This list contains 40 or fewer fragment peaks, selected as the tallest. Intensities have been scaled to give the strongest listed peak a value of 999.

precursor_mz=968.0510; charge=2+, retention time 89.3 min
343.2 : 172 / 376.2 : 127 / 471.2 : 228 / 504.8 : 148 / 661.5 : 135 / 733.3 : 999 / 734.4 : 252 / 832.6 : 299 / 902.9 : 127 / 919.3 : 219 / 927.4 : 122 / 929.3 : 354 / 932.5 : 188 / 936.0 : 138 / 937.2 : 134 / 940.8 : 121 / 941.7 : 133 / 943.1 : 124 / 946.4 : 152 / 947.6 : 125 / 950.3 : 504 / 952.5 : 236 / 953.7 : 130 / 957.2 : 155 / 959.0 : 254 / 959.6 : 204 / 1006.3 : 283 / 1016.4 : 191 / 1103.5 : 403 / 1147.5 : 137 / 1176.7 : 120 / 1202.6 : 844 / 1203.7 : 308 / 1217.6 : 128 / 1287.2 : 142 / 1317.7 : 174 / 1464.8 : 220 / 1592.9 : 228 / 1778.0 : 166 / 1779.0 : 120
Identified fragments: y5 (661.5); y8 (929.3); y9 (1016.4); y10 (1103.5); y11 (1202.6); y12 (1317.7); y13 (1464.8); y14 (1592.9); b1 (343.2); b2 (471.2); b4 (733.3); b6 (919.3); b7 (1006.3); b9 (1217.6); y7 or b5 (832.6); prec-H2O 2+ (959.0); b4 iso1 (734.4); y11 iso1 (1203.7)
Possible sequences:
  [+229.1629]-LQFDVSSPNGILLFR: 99%
Molecular formula: C87[13C]4H144N21[15N]O24 | Explained intensity: 62% | Bonds covered: 9 of 14 | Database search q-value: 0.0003 | Source protein: Exportin-7 (XPO7, Q9UIA9) | Protein positions: 786-800 | Order not fixed by the main ion series: P8-N9, I11-R15

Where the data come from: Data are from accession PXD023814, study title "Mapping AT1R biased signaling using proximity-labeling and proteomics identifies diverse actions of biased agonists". The sample was prepared from Homo sapiens. Experimental condition: material: cells (streptavidin-enriched proximity-labeled proteins); genotype: doxycycline-inducible AT1R-APEX overexpression; extract: biotin-streptavidin enrichment; method: TMT multiplexed labeling, Orbitrap. The digesting enzyme was trypsin. Frag. method: CID. Expect fragment mass errors of up to 0.5 m/z.